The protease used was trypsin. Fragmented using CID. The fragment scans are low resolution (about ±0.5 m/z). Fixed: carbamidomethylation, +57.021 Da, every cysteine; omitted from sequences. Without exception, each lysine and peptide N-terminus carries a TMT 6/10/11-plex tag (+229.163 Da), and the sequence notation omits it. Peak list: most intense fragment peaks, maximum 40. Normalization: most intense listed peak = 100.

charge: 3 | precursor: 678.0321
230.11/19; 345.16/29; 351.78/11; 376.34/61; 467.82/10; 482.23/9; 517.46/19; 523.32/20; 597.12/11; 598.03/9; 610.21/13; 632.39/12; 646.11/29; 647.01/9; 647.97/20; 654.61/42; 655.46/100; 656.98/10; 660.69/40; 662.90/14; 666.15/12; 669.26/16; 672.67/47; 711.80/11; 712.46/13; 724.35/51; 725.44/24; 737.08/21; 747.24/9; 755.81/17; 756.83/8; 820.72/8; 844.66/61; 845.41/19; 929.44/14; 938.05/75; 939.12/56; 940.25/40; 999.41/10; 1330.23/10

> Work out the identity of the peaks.
  844.66 y10++
  376.34 y1
  724.35 y4
  654.61 b7++
  345.16 b1
  725.44 y4 iso1
  523.32 y2
  517.46 b5++
  755.81 b9++
  610.21 y3
  666.15 y9++
  597.12 b6++
  351.78 b2++
  711.80 b8++
  999.41 y6
  656.98 y9-H2O++
  482.23 b4++

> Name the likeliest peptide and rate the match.
DKPYACDNSFK
Assignment confidence: 99%

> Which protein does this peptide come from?
Double PHD fingers 2 (Dpf2, D3Z5N6, Mus musculus), residues 206 to 216.